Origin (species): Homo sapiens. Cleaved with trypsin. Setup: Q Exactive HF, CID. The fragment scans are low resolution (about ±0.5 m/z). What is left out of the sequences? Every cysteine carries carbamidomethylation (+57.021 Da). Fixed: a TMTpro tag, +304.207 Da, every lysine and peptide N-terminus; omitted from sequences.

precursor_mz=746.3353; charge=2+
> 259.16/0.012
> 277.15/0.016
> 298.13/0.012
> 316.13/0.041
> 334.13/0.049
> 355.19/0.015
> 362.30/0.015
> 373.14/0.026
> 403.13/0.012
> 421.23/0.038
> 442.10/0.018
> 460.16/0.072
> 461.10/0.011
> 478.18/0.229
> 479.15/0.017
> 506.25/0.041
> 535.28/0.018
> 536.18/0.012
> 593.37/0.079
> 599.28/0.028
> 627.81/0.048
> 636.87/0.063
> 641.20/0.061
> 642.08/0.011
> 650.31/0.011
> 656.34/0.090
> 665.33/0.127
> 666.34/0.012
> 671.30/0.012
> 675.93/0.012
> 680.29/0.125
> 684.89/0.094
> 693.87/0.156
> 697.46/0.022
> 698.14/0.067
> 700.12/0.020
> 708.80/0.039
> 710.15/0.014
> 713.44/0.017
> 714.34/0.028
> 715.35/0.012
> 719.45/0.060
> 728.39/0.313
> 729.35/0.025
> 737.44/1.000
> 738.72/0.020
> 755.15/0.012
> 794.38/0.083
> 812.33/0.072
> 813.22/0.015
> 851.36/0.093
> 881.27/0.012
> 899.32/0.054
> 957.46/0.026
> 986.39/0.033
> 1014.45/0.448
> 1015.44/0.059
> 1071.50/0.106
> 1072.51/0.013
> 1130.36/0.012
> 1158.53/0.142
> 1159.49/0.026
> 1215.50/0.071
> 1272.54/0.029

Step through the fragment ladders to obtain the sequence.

Precursor m/z 746.3353 at 2+ works out to 1490.656 Da neutral mass.

y ions, from the C-terminus, starting at water plus a proton (19.018):
y? 277.15: +258.13 = perhaps E + E
y? 334.13: +56.98 = G
y? 421.23: +87.10 = S
y? 478.18: +56.95 = G
y? 641.20: +163.02 = Y
y? 698.14: +56.94 = G
y? 812.33: +114.19 = perhaps N, or G + G
y? 899.32: +86.99 = S
y? 986.39: +87.07 = S
Last y ion to MH+: 505.27 = a mass that would fit N + S, after taking off the terminal +304.21

Reading the b ions from the N-terminus, with a proton (1.007) as the start:
b? 506.25: +505.24 = a mass that would fit N + S, after taking off the terminal +304.21
b? 593.37: +87.12 = S
b? 680.29: +86.92 = S
b? 794.38: +114.09 = perhaps N, or G + G
b? 851.36: +56.98 = G
b? 1014.45: +163.09 = Y
b? 1071.50: +57.05 = G
b? 1158.53: +87.03 = S
b? 1215.50: +56.97 = G
b? 1272.54: +57.04 = G
MH+ minus water minus the last b ion: 201.11 = a mass that would fit N + S

That gives (505.24 Da)SS(114.09 Da)GYGSGG(201.11 Da); these steps do not settle the rest.

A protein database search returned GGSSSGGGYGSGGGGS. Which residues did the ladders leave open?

[+304.2071]-GGS accounts for the 505.24 gap (calc. 505.282).
GG accounts for the 114.09 gap (calc. 114.043).
GGS accounts for the 201.11 gap (calc. 201.075).
Total: 1490.656 Da calculated, 1490.656 Da from the precursor.

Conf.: 0.99
Fragment matches: 277.15 (y4), 316.13 (y5-H2O), 334.13 (y5), 421.23 (y6), 460.16 (y7-H2O), 461.10 (y7-H2O iso1), 478.18 (y7), 479.15 (y7 iso1), 506.25 (b3), 593.37 (b4), 641.20 (y8), 642.08 (y8 iso1), 680.29 (b5), 698.14 (y9), 719.45 (b6-H2O), 794.38 (b7), 812.33 (y11), 813.22 (y11 iso1), 851.36 (b8), 899.32 (y12), 986.39 (y13), 1014.45 (b9), 1015.44 (b9 iso1), 1071.50 (b10), 1072.51 (b10 iso1), 1158.53 (b11), 1159.49 (b11 iso1), 1215.50 (b12), 1272.54 (b13)